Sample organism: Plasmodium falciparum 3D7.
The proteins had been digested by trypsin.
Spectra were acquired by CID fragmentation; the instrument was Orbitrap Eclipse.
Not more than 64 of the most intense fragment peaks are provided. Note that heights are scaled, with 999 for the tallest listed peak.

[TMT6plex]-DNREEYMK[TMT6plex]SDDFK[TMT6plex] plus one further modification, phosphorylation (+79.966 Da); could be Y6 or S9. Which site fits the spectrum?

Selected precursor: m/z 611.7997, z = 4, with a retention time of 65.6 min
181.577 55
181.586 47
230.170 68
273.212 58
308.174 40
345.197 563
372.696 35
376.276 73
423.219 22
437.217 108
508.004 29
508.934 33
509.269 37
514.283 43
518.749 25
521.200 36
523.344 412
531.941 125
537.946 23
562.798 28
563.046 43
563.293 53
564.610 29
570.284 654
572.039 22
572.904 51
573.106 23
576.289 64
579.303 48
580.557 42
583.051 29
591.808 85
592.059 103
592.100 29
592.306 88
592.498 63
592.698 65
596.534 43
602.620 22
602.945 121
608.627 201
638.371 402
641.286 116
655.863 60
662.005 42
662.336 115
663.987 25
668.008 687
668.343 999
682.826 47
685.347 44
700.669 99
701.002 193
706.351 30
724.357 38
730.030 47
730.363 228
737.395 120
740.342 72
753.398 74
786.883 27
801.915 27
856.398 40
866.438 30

The evidence from b8^3+ at 508.934 and b6^2+ at 518.749 fits S9 and not Y6. It is on S9, making the peptide [TMT6plex]-DNREEYMK[TMT6plex]S[Phospho]DDFK[TMT6plex].

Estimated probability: 99%
Ion assignments: 230.170: intact tag | 308.174: b3^2+ | 345.197: b1 | 372.696: b4^2+ | 376.276: y1 | 437.217: b5^2+ | 508.934: b8^3+ | 509.269: b8^3+ 13C | 518.749: b6^2+ | 523.344: y2 | 602.945: b10^3+ | 638.371: y3 | 641.286: b11^3+ | 655.863: y7-98^2+ | 700.669: y12^3+ | 701.002: y12^3+ 13C | 737.395: y8-98^2+ | 753.398: y4 | 801.915: y9-98^2+ | 856.398: b5-17 | 866.438: y10-98^2+